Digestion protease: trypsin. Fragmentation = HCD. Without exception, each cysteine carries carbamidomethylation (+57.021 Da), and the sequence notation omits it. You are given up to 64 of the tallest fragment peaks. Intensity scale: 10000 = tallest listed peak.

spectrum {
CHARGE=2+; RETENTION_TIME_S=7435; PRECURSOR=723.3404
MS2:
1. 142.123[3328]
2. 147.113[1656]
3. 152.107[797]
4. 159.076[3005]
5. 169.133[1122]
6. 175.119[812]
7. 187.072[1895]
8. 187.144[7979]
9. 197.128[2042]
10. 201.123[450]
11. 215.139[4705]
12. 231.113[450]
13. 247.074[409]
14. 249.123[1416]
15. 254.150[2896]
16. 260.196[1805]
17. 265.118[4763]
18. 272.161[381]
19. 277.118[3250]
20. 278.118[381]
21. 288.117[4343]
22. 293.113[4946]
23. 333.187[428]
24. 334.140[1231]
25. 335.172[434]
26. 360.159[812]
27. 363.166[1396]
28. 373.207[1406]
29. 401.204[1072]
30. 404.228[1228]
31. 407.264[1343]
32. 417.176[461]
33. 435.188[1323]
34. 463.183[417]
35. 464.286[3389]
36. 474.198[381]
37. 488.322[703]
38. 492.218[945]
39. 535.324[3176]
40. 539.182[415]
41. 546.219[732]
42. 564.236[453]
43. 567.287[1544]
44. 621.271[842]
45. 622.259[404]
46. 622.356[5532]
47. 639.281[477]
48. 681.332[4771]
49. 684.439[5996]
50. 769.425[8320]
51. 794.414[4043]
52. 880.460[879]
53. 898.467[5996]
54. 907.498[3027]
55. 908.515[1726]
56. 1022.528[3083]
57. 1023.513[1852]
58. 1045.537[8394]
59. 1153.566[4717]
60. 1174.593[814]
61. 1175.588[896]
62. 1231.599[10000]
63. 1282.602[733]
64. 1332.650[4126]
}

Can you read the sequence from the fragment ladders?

The precursor at m/z 723.3404, charge 2+, has a neutral mass of 1444.666 Da.

Reading from the C-terminal end, the y series starts at water plus a proton (19.018):
y1 175.119: +156.101 = R
y3 333.187: +158.068 = possibly A + S, or G + T
y4 404.228: +71.041 = A
y5 567.287: +163.059 = Y
y6 681.332: +114.045 = N
y7 794.414: +113.082 = L/I
y8 907.498: +113.084 = L/I
y9 1022.528: +115.030 = D
y10 1153.566: +131.038 = M
y11 1282.602: +129.036 = E
Gap from the last y ion to MH+: 163.07 = Y

The b series goes from the N-terminus, and its starting value is a proton (1.007):
b2 293.113: +292.106 = possibly E + Y
b4 539.182: +246.069 = possibly D + M

From these steps alone: YEMDLLNYA{158.068}R. I and L are not distinguished.

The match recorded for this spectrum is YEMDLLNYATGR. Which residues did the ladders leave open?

- TG: calculated 158.069, observed 158.068
Peptide mass: 1444.666 Da (calculated).

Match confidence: 99%
Peak assignments: 175.119 = y1+, 333.187 = y3+, 404.228 = y4+, 567.287 = y5+, 681.332 = y6+, 794.414 = y7+, 907.498 = y8+, 1022.528 = y9+, 1153.566 = y10+, 1282.602 = y11+, 293.113 = b2+, 539.182 = b4+, 265.118 = a2+, 360.159 = internal MDL
Probable second peptide in the scan: ITGEFEFSAGFIK [z=2] - 147.113 = y1+, 215.139 = b2+, 260.196 = y2+, 272.161 = b3+, 401.204 = b4+, 407.264 = y3+, 464.286 = y4+, 535.324 = y5+, 622.356 = y6+, 769.425 = y7+, 898.467 = y8+, 1045.537 = y9+, 1231.599 = y11+, 1332.650 = y12+